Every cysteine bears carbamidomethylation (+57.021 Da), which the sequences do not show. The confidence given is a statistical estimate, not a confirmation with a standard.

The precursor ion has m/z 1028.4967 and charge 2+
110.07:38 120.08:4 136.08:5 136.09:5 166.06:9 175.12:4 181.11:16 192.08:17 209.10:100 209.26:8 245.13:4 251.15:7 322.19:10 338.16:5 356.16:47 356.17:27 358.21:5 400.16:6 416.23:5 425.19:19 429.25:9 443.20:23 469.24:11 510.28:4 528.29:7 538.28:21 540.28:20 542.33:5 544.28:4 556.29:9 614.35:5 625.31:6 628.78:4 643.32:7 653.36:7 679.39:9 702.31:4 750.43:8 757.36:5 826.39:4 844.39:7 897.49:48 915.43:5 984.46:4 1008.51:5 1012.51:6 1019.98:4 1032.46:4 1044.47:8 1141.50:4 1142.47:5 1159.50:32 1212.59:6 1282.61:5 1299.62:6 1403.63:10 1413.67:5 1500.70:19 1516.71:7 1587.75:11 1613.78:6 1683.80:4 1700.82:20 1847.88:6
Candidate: AHFSISNSAEDPFIAIHAE 0.99
PTMs: none
Elemental formula: C92H134N24O30
Theoretical neutral mass: 2054.9698 Da
Precursor error: +4.4 ppm
Matched intensity: 88%
Precursor neutral mass: 2054.979 Da
Order taken from the database: A1-H2, H17-E19
Fragment annotation:
- 209.10: b2
- 897.49: y8
- 356.16: y3
- 110.07: H immonium
- 1159.50: b11
- 356.17: b3
- 443.20: b4
- 538.28: b5-18
- 1700.82: b16
- 540.28: y5
- 1500.70: y14
- 425.19: b4-18
- 181.11: a2
- 469.24: y4
- 1587.75: b15
- 1403.63: b13
- 322.19: internal-AIH
- 679.39: internal-PFIAIH
- 556.29: b5
- 429.25: internal-PFIA
- 1044.47: b10
- 251.15: internal-IH
- 528.29: a5
- 844.39: b8
- 643.32: b6
- 1516.71: b14
- 653.36: y6
- 1847.88: y17
- 1012.51: y9
- 1299.62: y12
- 1212.59: y11
- 1613.78: y15
- 625.31: b6-18
- 1142.47: b11-17
- 915.43: b9
- 1413.67: y13
- 358.21: internal-PFI
- 542.33: internal-PFIAI
- 757.36: b7
- 338.16: b3-18
- 628.78: b12^2
- 120.08: F immonium
- 1141.50: b11-18
- 702.31: b13^2
- 1019.98: prec-17^2
- 984.46: y18-17^2
- 826.39: b8-18
- 1683.80: b16-17
- 245.13: internal-PF

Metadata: Source species: Homo sapiens. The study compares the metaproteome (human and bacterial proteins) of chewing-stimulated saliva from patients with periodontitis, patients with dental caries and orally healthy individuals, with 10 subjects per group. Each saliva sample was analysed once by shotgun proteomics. Sample conditions: material: stimulated saliva; extract: LysC and trypsin digest; method: nano-LC C18 reversed phase, Q Exactive HF, top12 DDA HCD. The fragmentation method was HCD.